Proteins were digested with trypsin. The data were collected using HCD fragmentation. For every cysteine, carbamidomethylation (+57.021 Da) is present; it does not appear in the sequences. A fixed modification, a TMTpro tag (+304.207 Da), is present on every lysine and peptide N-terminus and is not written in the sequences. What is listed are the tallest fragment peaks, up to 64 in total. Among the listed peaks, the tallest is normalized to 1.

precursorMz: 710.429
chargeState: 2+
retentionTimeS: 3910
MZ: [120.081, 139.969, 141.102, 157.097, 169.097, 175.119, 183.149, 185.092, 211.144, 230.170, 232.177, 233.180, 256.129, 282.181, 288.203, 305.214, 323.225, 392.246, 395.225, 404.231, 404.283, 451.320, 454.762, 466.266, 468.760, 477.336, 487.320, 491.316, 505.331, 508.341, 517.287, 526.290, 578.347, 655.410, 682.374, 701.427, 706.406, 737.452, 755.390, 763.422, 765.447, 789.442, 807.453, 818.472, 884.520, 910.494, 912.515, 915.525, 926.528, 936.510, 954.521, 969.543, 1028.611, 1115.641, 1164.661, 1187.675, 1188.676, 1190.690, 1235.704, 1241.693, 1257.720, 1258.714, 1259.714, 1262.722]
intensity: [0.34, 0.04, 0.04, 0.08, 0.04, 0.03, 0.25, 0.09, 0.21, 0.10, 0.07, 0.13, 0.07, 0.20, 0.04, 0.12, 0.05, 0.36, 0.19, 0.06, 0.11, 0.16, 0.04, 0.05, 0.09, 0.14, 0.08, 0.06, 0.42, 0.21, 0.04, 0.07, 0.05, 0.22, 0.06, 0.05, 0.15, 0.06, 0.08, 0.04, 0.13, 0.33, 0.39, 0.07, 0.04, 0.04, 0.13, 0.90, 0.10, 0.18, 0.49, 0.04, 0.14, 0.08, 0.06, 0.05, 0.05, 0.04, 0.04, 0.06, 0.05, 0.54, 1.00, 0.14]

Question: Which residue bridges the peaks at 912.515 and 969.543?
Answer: Gap: 57.028 | Match: glycine (G) | Residue mass: 57.021

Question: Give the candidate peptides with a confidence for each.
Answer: {"SLPYFGK": "99%"}

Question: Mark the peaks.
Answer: 120.08 immonium F, 305.21 tag ion, 392.25 b1, 451.32 y1, 477.34 a2, 487.32 b2-H2O, 491.32 y2-NH3, 505.33 b2, 508.34 y2, 655.41 y3, 701.43 precursor-H2O++, 737.45 a4, 765.45 b4, 818.47 y4, 884.52 a5, 912.52 b5, 915.53 y5, 969.54 b6, 1028.61 y6

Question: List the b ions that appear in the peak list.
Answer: b1, b2, b4, b5 and b6.

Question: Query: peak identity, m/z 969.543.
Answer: The peak at m/z 969.543 is b6: the first 6 residues (SLPYFG), charge 1+.

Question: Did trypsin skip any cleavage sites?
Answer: None present.